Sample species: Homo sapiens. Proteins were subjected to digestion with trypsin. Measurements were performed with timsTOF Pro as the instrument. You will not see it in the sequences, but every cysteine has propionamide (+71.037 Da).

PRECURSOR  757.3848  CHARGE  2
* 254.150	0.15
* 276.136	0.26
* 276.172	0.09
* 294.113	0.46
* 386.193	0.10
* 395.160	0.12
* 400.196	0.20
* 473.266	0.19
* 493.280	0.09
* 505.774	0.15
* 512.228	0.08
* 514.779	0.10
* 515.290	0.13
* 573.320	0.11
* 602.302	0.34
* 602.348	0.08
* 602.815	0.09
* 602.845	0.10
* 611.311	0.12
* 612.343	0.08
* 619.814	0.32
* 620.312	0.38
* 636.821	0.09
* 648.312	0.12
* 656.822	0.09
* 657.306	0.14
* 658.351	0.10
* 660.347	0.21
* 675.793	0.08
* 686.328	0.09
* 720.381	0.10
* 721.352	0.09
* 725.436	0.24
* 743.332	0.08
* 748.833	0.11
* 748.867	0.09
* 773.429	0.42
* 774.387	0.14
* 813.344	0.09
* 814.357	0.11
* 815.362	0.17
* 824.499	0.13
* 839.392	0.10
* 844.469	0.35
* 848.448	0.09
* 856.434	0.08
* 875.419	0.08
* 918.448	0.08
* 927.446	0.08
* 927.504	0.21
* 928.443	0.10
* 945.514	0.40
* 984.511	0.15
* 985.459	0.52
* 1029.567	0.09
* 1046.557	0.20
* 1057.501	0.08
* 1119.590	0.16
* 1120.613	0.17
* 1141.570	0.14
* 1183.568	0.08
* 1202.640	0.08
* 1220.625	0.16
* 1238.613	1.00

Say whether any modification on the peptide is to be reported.
No, none.

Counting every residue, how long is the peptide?
13 residues in total.

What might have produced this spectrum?
#1 FQPPIHQSLATTC (prob. 99%)

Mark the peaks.
294.11 [y2] | 395.16 [y3] | 1141.57 [y10] | 1238.61 [y11] | 619.81 [y11^2] | 276.14 [b2] | 720.38 [b6] | 848.45 [b7] | 1119.59 [b10] | 1220.63 [b11] | 648.31 [y6-18] | 611.31 [y11-17^2] | 918.45 [b8-17] | 1202.64 [b11-18] | 602.30 [b11-17^2] | 748.87 [prec-17^2] | 660.35 [int. PPIHQS] | 620.31 [y11^2 13C]